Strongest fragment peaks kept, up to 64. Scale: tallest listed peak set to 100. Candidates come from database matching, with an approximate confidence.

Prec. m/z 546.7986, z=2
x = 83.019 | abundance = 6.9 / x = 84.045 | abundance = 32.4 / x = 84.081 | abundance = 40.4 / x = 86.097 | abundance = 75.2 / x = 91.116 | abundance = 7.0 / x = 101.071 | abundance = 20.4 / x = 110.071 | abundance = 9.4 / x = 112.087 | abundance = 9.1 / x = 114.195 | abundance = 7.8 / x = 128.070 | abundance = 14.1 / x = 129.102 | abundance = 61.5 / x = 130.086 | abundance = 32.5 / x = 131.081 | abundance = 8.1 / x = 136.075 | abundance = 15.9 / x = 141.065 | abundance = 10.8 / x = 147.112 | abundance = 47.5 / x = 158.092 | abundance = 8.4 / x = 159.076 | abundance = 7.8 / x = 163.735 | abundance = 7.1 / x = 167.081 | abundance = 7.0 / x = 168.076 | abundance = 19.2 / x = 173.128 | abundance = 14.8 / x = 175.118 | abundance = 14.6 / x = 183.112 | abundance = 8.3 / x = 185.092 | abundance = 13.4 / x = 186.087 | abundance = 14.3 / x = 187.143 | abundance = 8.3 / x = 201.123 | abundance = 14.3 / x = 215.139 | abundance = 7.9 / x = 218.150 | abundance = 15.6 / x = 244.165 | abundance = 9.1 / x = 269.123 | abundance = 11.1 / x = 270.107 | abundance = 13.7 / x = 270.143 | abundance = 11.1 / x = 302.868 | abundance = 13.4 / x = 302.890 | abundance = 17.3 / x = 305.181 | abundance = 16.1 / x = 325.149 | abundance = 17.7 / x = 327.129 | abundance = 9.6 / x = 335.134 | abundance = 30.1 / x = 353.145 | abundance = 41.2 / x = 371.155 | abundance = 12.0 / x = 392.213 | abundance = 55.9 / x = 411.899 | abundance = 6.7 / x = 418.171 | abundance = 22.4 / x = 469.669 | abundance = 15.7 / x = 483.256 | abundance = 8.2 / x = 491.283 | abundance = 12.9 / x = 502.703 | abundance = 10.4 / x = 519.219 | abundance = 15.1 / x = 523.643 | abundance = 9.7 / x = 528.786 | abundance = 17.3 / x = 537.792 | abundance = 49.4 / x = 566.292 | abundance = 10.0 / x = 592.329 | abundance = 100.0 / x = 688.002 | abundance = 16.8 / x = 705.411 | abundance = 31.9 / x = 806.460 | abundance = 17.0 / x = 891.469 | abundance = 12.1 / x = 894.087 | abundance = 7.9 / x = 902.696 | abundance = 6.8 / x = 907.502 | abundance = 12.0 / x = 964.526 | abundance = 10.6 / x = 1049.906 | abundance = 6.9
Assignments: 147.11 [y1]; 218.15 [y2]; 305.18 [y3]; 392.21 [y4]; 491.28 [y5]; 592.33 [y6]; 705.41 [y7]; 806.46 [y8]; 907.50 [y9]; 964.53 [y10]; 186.09 [b2]; 129.10 [y1-H2O]; 130.09 [y1-NH3]; 201.12 [y2-NH3]; 168.08 [b2-H2O]; 269.12 [b3-H2O]; 270.11 [b3-NH3]; 371.16 [b4-NH3]; 483.26 [b5-H2O]; 101.07 [a1]; 158.09 [a2]; 537.79 [p-H2O^2]; 131.08 [internal GT-CO]; 141.07 [internal GT-H2O]; 159.08 [internal GT]; 187.14 [internal TI-CO]; 215.14 [internal TI]; 84.05 [imm(Q-NH3)]; 84.08 [imm(K-NH3)]; 86.10 [imm(L/I)]
Possible identities:
1. QGTTITVSSAK	0.50
2. QGTTLTVSSAK	0.50
Leucine and isoleucine cannot be told apart here.

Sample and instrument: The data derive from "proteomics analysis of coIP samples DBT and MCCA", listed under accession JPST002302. Species sampled: Mus musculus. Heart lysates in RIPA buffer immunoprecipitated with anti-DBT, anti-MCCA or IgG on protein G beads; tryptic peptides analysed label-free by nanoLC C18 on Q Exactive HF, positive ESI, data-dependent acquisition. Recorded for this sample: genotype: wild type; treatment: IgG control pull-down. Protease: trypsin. The experiment used HCD for fragmentation.